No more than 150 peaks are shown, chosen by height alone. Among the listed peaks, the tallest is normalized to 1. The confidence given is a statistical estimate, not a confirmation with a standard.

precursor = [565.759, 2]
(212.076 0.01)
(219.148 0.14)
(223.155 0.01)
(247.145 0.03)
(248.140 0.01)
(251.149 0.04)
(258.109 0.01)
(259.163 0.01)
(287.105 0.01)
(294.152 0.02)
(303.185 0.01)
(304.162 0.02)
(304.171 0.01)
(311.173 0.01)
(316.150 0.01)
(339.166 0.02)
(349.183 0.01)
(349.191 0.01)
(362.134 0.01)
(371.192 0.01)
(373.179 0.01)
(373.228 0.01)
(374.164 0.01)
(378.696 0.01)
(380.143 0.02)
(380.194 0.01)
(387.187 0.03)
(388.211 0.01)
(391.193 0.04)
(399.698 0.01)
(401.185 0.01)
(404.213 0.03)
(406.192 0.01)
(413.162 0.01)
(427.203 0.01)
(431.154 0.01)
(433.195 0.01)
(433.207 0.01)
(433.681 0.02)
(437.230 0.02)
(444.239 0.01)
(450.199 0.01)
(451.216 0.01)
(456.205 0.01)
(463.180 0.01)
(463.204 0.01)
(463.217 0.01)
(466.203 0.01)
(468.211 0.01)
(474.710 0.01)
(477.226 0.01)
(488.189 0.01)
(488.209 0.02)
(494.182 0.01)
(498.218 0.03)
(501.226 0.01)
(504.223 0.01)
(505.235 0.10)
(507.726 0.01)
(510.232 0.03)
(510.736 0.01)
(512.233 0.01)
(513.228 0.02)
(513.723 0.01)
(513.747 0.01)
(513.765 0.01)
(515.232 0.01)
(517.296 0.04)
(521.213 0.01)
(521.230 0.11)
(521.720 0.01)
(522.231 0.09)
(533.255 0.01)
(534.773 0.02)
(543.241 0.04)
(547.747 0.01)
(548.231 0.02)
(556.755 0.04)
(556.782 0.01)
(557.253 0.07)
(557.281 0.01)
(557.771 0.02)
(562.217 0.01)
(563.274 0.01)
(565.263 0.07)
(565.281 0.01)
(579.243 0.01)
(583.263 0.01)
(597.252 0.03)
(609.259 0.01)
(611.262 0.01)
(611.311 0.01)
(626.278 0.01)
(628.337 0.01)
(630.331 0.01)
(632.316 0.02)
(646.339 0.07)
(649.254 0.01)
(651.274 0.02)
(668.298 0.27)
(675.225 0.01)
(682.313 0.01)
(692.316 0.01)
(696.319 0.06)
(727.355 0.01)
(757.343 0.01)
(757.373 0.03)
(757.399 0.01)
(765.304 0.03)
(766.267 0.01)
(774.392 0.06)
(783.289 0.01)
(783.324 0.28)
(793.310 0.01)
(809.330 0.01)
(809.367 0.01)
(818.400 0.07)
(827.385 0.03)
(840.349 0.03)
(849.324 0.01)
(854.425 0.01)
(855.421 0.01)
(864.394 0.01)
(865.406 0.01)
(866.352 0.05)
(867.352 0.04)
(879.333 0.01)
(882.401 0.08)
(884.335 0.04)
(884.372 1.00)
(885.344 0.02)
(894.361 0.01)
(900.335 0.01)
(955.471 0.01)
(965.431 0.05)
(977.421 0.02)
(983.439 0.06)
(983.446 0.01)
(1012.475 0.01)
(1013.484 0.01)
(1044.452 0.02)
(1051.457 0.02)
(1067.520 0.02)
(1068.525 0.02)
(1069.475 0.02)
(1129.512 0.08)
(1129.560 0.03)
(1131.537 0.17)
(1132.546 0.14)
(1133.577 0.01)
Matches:
  FVTDYNSER (99%)
Formula: C49H71N13O18 | Bonds covered: 7 of 8 | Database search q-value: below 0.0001 | Protein: Metal resistance protein YCF1 (YCF1, P39109) | Position in protein: 314-322 | Taxon: Saccharomyces cerevisiae
Annotation: 219.148: a2; 247.145: b2; 304.162: y2; 316.150: internal VTD; 362.134: internal TDY-18; 373.179: y3-18; 374.164: y3-17; 380.143: internal TDY; 391.193: y3; 433.681: y7-18^2; 463.217: b4; 488.209: y4-17; 505.235: y4; 556.755: precursor-18^2; 626.278: b5; 651.274: y5-17; 668.298: y5; 783.324: y6; 884.372: y7; 965.431: y8-18; 983.446: y8

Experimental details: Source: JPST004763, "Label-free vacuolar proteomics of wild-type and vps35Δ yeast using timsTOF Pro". The sample was prepared from Saccharomyces cerevisiae. Vacuoles were isolated from wild-type and vps35 deletion Saccharomyces cerevisiae grown to stationary phase and analysed by label-free proteomics. The aim was to identify retromer cargoes that accumulate in vacuoles when the retromer subunit Vps35 is missing. Conditions of this sample: strain: BY4741; material: isolated vacuoles; genotype: vps35 deletion; time: stationary phase. Protease used: trypsin. Data were collected on timsTOF Pro.